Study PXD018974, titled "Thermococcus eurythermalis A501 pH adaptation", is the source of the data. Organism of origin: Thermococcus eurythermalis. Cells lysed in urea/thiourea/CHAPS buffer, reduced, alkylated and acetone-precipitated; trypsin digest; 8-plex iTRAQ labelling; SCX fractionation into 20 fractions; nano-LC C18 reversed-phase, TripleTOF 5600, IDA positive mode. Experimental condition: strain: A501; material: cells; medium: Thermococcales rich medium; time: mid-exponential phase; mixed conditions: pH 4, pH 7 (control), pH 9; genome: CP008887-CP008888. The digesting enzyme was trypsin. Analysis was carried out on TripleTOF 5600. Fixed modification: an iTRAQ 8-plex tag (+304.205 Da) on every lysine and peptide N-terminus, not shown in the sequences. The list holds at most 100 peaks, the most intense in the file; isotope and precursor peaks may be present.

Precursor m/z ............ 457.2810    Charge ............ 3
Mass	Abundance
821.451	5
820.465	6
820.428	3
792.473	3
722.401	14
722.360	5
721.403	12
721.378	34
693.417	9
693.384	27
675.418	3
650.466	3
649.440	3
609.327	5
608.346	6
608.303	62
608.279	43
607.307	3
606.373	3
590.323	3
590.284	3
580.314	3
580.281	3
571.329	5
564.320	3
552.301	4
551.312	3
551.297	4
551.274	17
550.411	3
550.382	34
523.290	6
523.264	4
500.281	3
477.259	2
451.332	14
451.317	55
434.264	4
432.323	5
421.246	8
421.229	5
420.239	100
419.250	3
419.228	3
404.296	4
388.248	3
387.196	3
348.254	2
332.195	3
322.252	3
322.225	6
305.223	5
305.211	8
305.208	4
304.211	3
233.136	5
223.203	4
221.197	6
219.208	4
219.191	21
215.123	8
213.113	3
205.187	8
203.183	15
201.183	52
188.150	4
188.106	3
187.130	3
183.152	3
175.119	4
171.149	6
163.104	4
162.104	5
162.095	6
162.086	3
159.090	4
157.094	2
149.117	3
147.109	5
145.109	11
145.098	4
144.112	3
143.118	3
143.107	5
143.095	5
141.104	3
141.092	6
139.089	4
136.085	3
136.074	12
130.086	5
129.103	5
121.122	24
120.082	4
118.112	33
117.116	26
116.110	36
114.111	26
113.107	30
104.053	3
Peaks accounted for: b1 at 420.239; b3 at 608.303; y1 at 451.317; reporter ion at 116.110; y2 at 550.382; b4 at 721.378; reporter ion at 118.112; reporter ion at 113.107; a4 at 693.384; reporter ion at 117.116; reporter ion at 114.111; reporter ion at 121.122; b2 at 551.274; whole tag at 305.211; b1 M+1 at 421.246; a2 at 523.290; b5 at 820.465; a3 at 580.314; y3 at 649.440; imm. M at 104.053; b3-H2O at 590.284
Best candidate: DMGLVVK [99%]
Molecular formula: C47[13C]14H108N14[15N]2O16S
Monoisotopic mass: 1368.8260 Da
Mass error: -3.5 ppm
Backbone bonds with an ion: 6 of 6
Organism: Thermococcus eurythermalis
Measured neutral mass: 1368.821 Da
Residues the ladder does not order: none